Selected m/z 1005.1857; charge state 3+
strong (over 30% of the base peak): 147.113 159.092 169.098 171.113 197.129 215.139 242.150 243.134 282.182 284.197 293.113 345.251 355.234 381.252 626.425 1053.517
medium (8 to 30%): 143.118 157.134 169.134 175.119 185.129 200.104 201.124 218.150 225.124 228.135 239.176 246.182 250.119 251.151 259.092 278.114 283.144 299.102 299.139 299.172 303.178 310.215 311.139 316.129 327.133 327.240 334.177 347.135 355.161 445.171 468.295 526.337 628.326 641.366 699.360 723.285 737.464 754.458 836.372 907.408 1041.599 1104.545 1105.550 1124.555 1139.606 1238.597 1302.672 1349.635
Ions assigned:
- y1, 147.113
- imm W, 159.092
- y2, 246.182
- internal-PAI, 282.182
- internal-AQV, 299.172
- y3-18, 327.240
- y3, 345.251
- internal-PAIV, 381.252
- internal-WEE, 445.171
- b5, 526.337
- y6, 626.425
- b6, 641.366
- y7-17, 737.464
- y10, 1041.599
- b11, 1139.606
- b12, 1302.672
Ranking: {"KAQVVDLQAEGYWEELLDTAQPAIVVK": 0.90}
Mods: none
Formula: C137H217N33O43
Monoisotopic mass: 3012.5808 Da
Mass error: -15.1 ppm
Share of listed intensity explained: 31%
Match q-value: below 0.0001
Source protein: F-box protein 2 (FBXO2, A0ABI8ALC5)
Location: 219-245
Probably co-isolated: LGLALNYSVFYYEIQNAPEQAC[Carbamidomethyl]HLAK/3 at m/z 1004.84, with b2 171.113, y2 218.150, b3 284.197, b4 355.234, y4 468.295, y5 628.326, y6 699.360, y9 1053.517, y10 1124.555, y11 1238.597

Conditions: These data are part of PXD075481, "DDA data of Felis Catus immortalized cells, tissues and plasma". Sample from Felis catus. Sample conditions: material: brain tissue; health: healthy. Protease: trypsin. Instrument: Q Exactive HF; fragmentation: HCD.